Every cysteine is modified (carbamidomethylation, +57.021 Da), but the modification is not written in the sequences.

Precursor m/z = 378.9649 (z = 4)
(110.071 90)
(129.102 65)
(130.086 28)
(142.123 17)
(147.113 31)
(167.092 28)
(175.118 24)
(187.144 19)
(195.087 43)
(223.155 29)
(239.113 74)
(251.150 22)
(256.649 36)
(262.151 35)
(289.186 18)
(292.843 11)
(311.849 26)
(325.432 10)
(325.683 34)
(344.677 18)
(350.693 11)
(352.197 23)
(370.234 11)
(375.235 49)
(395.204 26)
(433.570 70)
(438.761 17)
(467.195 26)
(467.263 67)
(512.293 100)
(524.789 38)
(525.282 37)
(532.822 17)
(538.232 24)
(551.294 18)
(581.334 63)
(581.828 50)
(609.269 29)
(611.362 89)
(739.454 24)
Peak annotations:
* 175.118 = y_1
* 262.151 = y_2
* 375.235 = y_3
* 512.293 = y_4
* 256.649 = y_4++
* 611.362 = y_5
* 739.454 = y_6
* 370.234 = y_6++
* 438.761 = y_7++
* 292.843 = y_7+++
* 311.849 = y_8+++
* 524.789 = y_9++
* 581.334 = y_10++
* 433.570 = y_11+++
* 325.432 = y_11++++
* 350.693 = y_12++++
* 352.197 = b_3
* 187.144 = a_2
* 167.092 = internal GH-CO
* 195.087 = internal GH
* 223.155 = internal HL-CO
* 239.113 = internal TH
* 251.150 = internal HL
* 110.071 = immonium H
Candidates, best first:
#1 ITHLDGHKVHISR, 99%
Modified residues: none | Calculated monoisotopic mass: 1511.8321 Da | Precursor mass error: -1.1 ppm | Share of listed intensity explained: 65% | Protein match: DnaJ homolog subfamily B member 11 (DNAJB11, Q9UBS4)

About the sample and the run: The sample material stems from Homo sapiens. Ion dissociation was performed by HCD.